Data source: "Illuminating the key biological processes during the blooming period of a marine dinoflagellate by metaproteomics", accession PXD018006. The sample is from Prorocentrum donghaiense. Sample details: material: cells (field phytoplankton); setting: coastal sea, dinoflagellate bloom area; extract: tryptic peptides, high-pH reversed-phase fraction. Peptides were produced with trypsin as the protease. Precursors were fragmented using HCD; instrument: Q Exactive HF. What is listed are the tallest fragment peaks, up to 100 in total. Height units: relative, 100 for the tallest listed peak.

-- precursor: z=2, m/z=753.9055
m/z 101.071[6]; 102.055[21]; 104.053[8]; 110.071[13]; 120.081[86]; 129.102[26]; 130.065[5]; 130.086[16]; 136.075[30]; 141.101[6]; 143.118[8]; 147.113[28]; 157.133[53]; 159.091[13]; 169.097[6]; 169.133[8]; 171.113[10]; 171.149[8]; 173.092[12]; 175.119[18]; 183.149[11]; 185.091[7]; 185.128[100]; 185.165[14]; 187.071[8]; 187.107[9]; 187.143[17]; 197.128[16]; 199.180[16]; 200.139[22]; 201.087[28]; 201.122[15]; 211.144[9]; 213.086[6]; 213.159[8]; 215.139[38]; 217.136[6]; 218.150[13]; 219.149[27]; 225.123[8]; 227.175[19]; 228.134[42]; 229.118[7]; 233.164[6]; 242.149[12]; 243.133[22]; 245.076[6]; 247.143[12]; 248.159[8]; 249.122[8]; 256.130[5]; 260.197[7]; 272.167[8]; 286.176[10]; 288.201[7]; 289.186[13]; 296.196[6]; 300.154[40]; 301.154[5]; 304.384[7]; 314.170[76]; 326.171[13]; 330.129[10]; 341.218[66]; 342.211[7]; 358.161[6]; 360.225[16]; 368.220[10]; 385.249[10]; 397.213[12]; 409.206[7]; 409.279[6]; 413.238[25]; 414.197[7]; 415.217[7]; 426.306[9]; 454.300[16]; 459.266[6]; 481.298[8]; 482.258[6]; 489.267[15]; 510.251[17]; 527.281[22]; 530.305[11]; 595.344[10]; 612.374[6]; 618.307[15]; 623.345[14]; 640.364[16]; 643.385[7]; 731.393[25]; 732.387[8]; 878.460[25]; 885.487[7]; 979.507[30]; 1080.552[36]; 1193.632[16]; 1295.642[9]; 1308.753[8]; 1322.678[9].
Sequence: IAELTTFLEE(me)GAAK
Match confidence: 0.25
Precursor neutral mass: 1505.796 Da
Peak labels: imm(E) = 102.055; imm(F) = 120.081; y1-H2O = 129.102; y1-NH3 = 130.086; y1 = 147.113; a2 = 157.133; b2 = 185.128; y2-H2O = 200.139; y2-NH3 = 201.122; y2 = 218.150; a3 = 286.176; y3 = 289.186; b3 = 314.170; int(EE(me)G) = 330.129; int(AELT) = 415.217; y5 = 489.267; y6 = 618.307; y7 = 731.393; y8 = 878.460; y9 = 979.507; y10 = 1080.552; y11 = 1193.632; y12 = 1322.678